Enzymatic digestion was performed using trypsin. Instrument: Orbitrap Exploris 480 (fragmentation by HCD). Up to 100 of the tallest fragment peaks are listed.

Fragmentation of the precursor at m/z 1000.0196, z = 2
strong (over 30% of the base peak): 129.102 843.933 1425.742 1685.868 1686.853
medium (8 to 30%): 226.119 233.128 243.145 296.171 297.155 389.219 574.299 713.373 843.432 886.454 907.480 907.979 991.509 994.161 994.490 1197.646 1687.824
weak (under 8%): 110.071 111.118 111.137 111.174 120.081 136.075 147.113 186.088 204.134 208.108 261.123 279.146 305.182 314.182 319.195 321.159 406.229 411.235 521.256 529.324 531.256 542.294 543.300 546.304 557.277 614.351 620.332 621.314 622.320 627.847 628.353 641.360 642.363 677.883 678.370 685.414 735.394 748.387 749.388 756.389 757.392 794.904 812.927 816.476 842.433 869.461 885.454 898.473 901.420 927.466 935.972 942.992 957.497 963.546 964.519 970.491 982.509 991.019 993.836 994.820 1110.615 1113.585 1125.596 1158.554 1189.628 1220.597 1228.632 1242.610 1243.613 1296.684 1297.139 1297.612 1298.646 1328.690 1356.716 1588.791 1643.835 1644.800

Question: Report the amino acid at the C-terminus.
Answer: Lysine (K)

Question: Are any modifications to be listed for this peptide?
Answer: No, none to report.

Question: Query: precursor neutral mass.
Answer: Computed: 1998.025 Da. Method: (m/z − 1.00728) × 2.

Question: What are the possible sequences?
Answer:
#1 ANKPYPMSFFMRPITAK - 0.99

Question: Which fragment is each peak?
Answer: y_1 at 147.113, y_3 at 319.195, y_7 at 816.476, y_8 at 963.546, y_9 at 1110.615, y_10 at 1197.646, y_11 at 1328.690, y_12 at 1425.742, y_12++ at 713.373, y_13 at 1588.791, y_13++ at 794.904, y_14 at 1685.868, y_14++ at 843.432, y_15++ at 907.480, b_2 at 186.088, b_3 at 314.182, b_4 at 411.235, b_5 at 574.299, y_1-H2O at 129.102, y_15-H2O++ at 898.473, b_3-H2O at 296.171, b_3-NH3 at 297.155, b_5-NH3 at 557.277, a_5 at 546.304, precursor-H2O++ at 991.019, precursor-NH3++ at 991.509, internal KPY at 389.219, imm. F at 120.081, imm. Y at 136.075, y_14++ 13C at 843.933, y_15++ 13C at 907.979
Probably co-isolated: KGQEVVDKNIAAVDATLENLHQVDTTGK, charge 3, m/z 998.52; its peaks: y_2 at 204.134, y_3 at 305.182, y_4 at 406.229, y_5 at 521.256, b_5 at 542.294, b_6 at 641.360, y_7 at 748.387, b_7 at 756.389